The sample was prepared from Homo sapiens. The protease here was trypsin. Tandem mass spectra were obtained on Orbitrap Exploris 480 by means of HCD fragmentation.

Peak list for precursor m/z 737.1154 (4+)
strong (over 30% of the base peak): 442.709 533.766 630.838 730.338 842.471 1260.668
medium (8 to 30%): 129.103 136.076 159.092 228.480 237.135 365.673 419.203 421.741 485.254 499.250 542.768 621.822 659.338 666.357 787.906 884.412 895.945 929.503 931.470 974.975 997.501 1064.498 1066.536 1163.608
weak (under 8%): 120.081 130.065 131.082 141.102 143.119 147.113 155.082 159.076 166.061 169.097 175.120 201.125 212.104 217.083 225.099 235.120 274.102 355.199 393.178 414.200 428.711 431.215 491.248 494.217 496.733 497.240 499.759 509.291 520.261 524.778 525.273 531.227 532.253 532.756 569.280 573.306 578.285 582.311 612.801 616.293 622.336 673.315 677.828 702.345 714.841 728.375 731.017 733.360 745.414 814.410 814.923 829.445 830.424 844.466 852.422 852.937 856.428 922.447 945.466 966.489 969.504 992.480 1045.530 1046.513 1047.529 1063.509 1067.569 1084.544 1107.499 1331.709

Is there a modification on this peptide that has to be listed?
No.

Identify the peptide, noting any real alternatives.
{"VHGHGGAGGPGLSASEGWAPPHSPPSVLSSR": "99%"}

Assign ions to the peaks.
{"y1": 175.120, "y7": 745.414, "y8": 842.471, "y8++": 421.741, "y9": 929.503, "y11": 1163.608, "y11++": 582.311, "y12": 1260.668, "y12++": 630.838, "y13": 1331.709, "y13++": 666.357, "y15++": 787.906, "y16++": 852.422, "y17++": 895.945, "y18++": 931.470, "y19++": 974.975, "b2": 237.135, "b4": 431.215, "b7": 616.293, "b8": 673.315, "b9": 730.338, "b9++": 365.673, "b10++": 414.200, "b11": 884.412, "b11++": 442.709, "b12": 997.501, "b12++": 499.250, "b13++": 542.768, "b14++": 578.285, "b17++": 714.841, "y10-H2O++": 524.778, "y10-NH3++": 525.273, "y11-H2O++": 573.306, "y18-H2O++": 922.447, "b13-H2O++": 533.766, "b14-H2O++": 569.280, "b15-H2O++": 612.801, "a9": 702.345, "a12": 969.504, "int SA-CO": 131.082, "int AP-CO": 141.102, "int GP": 155.082, "int SA": 159.076, "int AP": 169.097, "int LS": 201.125, "int GGP": 212.104, "int SE": 217.083, "int HS": 225.099, "int PH": 235.120, "int SEG": 274.102, "int PGLS": 355.199, "int PPHS": 419.203, "imm(W)": 159.092}

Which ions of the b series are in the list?
b2, b4, b7, b8, b9, b10, b11, b12, b13, b14 and b17.

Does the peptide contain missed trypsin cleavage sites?
Zero.

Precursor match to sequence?
Error -0.1 ppm vs. calculated m/z 737.1155.

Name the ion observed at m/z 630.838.
It is y12++ at m/z 630.838: the last 12 residues (PPHSPPSVLSSR), charge 2+.